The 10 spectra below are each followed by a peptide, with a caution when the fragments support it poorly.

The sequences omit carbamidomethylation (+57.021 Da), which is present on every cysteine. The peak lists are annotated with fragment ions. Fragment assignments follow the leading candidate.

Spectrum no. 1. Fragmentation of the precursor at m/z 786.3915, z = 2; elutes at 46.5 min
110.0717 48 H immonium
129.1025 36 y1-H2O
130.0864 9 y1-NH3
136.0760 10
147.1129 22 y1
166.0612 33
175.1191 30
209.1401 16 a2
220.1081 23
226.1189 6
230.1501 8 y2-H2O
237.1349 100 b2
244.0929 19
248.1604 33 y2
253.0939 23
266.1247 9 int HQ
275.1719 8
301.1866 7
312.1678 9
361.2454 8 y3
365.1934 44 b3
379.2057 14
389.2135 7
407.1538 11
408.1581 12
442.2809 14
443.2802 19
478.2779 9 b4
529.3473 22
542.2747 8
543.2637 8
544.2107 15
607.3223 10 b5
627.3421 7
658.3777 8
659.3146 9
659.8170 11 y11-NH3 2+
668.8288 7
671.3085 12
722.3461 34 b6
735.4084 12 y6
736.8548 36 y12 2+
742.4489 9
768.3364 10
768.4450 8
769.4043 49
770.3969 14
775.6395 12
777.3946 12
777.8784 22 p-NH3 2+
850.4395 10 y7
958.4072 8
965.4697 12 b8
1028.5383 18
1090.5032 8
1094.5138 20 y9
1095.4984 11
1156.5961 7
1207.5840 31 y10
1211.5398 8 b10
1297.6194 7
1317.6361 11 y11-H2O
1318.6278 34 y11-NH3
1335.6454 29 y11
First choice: VHQLEDDKMDITK
Chance of being right: 99%
From protein: Thyroid receptor-interacting protein 11 (TRIP11, Q15643)
Precursor neutral mass: 1570.768 Da

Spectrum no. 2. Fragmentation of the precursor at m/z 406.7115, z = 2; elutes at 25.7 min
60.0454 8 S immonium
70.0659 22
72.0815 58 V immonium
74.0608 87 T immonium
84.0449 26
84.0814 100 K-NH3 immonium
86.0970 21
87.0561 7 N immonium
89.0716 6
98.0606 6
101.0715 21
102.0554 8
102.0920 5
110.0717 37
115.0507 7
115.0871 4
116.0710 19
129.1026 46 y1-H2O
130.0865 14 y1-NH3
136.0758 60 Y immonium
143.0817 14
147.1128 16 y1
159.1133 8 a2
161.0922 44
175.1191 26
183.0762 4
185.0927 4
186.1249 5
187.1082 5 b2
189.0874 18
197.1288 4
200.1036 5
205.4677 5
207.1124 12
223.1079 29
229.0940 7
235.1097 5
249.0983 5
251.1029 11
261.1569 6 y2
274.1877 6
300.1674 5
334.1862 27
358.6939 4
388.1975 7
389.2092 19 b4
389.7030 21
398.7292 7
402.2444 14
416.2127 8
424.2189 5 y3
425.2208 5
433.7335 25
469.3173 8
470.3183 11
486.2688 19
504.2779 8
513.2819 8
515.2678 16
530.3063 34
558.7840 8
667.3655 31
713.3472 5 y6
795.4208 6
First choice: VSTTYNK
Chance of being right: 98%
From protein: Zinc finger CCHC domain-containing protein 9 (ZCCHC9, Q8N567)
Precursor neutral mass: 811.408 Da

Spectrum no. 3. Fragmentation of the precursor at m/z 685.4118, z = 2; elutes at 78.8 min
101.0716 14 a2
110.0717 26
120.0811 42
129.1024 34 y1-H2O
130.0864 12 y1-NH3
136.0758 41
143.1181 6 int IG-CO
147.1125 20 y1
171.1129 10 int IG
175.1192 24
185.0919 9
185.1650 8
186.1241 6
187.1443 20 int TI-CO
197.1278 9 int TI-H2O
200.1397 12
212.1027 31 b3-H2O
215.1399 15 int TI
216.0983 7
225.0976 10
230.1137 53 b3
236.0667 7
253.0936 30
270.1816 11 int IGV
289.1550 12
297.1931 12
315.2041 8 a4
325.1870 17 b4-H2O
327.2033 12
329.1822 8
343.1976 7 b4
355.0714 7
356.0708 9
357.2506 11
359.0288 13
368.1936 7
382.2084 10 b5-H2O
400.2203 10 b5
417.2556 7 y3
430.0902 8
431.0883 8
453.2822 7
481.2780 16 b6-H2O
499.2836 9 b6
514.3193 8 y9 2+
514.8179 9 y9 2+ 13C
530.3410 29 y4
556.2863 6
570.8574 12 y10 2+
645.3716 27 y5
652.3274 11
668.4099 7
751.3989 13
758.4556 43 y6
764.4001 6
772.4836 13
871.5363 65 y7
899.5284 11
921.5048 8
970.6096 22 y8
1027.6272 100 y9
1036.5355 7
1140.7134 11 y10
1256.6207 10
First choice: GATIGVLLDLNRK
Chance of being right: 99%
From protein: E3 ubiquitin-protein ligase TRIM9 (TRIM9, Q9C026)
Precursor neutral mass: 1368.809 Da

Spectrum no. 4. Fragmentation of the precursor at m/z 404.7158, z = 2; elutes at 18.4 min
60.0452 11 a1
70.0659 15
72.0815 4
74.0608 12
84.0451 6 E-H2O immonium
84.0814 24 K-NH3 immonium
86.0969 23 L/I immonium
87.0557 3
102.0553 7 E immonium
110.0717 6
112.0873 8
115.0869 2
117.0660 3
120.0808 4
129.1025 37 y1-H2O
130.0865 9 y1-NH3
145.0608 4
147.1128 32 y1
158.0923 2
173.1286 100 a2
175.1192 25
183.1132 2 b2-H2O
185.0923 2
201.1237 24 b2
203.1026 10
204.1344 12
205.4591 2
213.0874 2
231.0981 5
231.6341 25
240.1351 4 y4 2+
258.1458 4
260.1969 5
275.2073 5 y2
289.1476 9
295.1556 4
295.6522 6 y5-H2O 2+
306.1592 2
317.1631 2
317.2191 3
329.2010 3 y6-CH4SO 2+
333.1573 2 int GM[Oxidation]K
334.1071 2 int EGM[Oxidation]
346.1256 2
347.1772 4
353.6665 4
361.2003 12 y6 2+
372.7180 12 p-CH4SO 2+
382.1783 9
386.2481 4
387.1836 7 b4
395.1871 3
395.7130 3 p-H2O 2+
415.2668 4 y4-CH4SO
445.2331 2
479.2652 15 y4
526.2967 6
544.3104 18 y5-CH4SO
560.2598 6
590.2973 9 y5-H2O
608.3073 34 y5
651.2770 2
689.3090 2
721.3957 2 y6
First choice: SLEGM[Oxidation]KK
Chance of being right: 99%
From protein: Suppressor of SWI4 1 homolog (PPAN, Q9NQ55)
Precursor neutral mass: 807.417 Da

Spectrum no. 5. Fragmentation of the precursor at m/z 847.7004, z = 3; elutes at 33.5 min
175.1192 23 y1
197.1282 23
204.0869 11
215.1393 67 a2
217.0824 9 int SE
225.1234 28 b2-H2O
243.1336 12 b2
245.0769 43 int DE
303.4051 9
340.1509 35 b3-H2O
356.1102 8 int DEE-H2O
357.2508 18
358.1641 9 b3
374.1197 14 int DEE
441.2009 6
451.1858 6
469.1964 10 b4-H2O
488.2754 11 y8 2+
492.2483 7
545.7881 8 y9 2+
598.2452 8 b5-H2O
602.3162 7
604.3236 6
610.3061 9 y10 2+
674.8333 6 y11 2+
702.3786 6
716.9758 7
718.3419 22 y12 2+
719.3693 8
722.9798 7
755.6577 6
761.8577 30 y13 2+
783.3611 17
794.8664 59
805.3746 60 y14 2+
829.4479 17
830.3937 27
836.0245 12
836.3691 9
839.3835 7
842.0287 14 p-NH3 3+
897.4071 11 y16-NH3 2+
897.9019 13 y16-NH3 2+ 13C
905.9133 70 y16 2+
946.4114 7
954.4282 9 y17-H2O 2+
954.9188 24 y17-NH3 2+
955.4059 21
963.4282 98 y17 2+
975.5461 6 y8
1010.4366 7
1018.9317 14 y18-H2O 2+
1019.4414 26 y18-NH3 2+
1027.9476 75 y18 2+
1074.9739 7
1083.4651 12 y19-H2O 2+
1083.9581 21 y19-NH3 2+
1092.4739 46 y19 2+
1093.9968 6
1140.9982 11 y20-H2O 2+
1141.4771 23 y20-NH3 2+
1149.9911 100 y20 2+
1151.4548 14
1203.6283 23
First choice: ELDEEDNSSSSEEDRESTAQKR
Chance of being right: 99%
From protein: Formin-binding protein 4 (FNBP4, Q8N3X1)
Precursor neutral mass: 2540.079 Da

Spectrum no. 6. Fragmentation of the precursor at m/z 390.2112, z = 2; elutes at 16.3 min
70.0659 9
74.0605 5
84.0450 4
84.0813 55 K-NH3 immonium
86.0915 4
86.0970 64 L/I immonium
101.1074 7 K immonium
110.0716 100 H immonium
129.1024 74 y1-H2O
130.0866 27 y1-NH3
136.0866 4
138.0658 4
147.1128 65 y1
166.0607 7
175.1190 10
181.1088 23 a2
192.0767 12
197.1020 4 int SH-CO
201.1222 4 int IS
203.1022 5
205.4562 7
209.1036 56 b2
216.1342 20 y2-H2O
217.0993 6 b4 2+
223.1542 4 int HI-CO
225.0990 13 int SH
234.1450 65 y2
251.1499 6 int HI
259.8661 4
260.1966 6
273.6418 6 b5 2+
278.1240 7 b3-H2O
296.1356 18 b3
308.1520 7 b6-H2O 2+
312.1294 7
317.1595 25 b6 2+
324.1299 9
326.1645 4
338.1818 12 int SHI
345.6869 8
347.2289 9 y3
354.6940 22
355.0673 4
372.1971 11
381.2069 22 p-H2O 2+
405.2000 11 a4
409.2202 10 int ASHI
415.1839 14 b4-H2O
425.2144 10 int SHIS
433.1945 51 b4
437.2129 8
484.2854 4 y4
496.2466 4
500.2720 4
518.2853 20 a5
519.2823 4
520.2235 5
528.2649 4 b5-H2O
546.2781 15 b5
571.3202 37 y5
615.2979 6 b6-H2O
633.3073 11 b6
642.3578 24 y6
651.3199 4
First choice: HASHISK
Chance of being right: 99%
From protein: Poly [ADP-ribose] polymerase 1 (PARP1, P09874)
Precursor neutral mass: 778.408 Da

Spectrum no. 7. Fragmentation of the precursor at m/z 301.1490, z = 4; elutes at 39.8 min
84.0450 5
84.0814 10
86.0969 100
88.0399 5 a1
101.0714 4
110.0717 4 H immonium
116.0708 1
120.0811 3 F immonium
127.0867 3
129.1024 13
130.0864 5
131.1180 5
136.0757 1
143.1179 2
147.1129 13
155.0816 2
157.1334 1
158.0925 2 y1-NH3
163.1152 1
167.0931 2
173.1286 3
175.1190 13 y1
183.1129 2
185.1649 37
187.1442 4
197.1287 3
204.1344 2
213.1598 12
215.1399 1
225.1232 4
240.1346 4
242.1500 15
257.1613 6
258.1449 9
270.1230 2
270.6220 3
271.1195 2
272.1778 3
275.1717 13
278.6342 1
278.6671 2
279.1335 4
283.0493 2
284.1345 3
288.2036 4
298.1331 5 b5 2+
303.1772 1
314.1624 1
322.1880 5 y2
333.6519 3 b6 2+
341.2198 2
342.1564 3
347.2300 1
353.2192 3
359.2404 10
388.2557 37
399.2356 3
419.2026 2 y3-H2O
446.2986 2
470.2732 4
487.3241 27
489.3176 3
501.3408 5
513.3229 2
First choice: DRDAHAVDFR
Chance of being right: 75%
Precursor neutral mass: 1200.567 Da

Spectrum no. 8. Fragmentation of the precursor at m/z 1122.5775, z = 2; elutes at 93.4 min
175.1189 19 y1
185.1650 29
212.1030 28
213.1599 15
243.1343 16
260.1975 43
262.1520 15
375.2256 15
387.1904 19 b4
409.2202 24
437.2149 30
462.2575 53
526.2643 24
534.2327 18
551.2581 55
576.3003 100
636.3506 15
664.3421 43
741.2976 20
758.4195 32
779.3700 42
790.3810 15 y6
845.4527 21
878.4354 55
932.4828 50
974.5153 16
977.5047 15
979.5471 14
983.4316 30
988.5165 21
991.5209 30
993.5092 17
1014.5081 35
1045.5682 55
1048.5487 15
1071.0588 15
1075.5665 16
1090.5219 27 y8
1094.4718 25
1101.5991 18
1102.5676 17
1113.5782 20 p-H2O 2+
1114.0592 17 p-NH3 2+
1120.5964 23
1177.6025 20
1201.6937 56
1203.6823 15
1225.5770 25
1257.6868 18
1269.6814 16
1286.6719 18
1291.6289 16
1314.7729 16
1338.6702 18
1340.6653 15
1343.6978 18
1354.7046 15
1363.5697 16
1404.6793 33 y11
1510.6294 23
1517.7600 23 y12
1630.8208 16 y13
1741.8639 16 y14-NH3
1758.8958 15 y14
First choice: TDVAVQIISNIYHNFPEQR
Chance of being right: 90%
From protein: RNA helicase aquarius (AQR, O60306)
Precursor neutral mass: 2243.140 Da

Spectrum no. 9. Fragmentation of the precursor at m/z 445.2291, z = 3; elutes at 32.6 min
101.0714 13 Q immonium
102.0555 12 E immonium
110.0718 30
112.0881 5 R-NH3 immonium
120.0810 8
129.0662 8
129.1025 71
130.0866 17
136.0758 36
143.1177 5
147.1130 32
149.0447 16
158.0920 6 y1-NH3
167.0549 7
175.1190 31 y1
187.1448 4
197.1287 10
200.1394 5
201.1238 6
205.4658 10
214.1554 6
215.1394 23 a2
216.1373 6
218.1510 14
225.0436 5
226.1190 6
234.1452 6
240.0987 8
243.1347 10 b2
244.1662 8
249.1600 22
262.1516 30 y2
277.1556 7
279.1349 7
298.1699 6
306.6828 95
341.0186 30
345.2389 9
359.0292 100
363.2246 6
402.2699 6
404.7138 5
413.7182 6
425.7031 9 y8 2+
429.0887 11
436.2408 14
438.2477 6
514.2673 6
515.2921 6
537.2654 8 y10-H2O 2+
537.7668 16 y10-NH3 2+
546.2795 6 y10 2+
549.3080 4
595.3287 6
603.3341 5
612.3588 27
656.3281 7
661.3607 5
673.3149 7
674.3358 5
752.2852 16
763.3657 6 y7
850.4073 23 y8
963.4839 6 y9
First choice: LEQLSSGNKDSR
Chance of being right: 99%
From protein: CCAAT/enhancer-binding protein zeta (CEBPZ, Q03701)
Precursor neutral mass: 1332.665 Da

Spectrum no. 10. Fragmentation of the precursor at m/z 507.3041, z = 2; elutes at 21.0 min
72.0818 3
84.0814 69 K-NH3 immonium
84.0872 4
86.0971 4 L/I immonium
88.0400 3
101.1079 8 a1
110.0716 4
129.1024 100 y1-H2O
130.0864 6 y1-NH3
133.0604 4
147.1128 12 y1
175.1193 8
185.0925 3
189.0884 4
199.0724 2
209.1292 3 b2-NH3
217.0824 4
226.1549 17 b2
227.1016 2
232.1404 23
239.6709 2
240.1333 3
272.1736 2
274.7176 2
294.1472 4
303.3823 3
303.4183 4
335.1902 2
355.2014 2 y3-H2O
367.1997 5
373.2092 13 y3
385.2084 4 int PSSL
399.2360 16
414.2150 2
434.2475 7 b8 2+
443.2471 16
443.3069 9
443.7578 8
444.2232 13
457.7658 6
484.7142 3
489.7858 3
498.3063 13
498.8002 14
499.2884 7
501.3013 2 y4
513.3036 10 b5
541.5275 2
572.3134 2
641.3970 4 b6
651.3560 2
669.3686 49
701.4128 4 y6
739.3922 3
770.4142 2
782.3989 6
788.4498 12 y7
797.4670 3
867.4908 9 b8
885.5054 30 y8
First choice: KPSSLKPEK
Chance of being right: 99%
From protein: Zinc finger protein 609 (ZNF609, O15014)
Precursor neutral mass: 1012.594 Da

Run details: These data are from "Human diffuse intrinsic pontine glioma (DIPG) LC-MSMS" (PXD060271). Sample source (organism): Homo sapiens. Proteolysis: trypsin. Acquired on Q Exactive HF with HCD.